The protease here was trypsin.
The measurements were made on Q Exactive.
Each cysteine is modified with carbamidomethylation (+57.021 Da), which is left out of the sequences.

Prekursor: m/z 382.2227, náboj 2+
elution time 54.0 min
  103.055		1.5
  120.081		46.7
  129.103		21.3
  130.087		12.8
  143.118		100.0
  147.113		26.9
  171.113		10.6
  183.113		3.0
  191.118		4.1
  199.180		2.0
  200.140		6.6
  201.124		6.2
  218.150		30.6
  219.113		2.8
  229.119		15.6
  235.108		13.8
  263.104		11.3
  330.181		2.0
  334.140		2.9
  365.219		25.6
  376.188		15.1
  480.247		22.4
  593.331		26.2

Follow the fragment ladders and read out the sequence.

The precursor, m/z 382.2227 with charge state 2+, has neutral mass 762.431 Da.

y ladder as read from the C-terminus, with water plus a proton (19.018) as the base:
y1 147.113: +128.095 = K
y2 218.150: +71.037 = A
y3 365.219: +147.069 = F
y4 480.247: +115.028 = D
y5 593.331: +113.084 = L/I
From the final y ion to the whole peptide (MH+): 170.11 = a gap that may be A + V, or G + L/I (this step gives no order)

Result: <gap 170.11>LDFAK, incomplete where a mass is shown. L is written for L/I.

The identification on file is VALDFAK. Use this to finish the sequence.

170.11 = VA (calculated 170.106)
Whole peptide: calculated 762.428 Da, measured 762.431.

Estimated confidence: high, 99%
Annotated peaks:
y1	147.113
y2	218.150
y3	365.219
y4	480.247
y5	593.331
b2	171.113
y1-H2O	129.103
y1-NH3	130.087
y2-H2O	200.140
y2-NH3	201.124
a2	143.118
internal-FA-CO	191.118
internal-FA	219.113
internal-LD	229.119
internal-DF-CO	235.108
internal-DF	263.104
internal-DFA	334.140
internal-LDF	376.188
imm(F)	120.081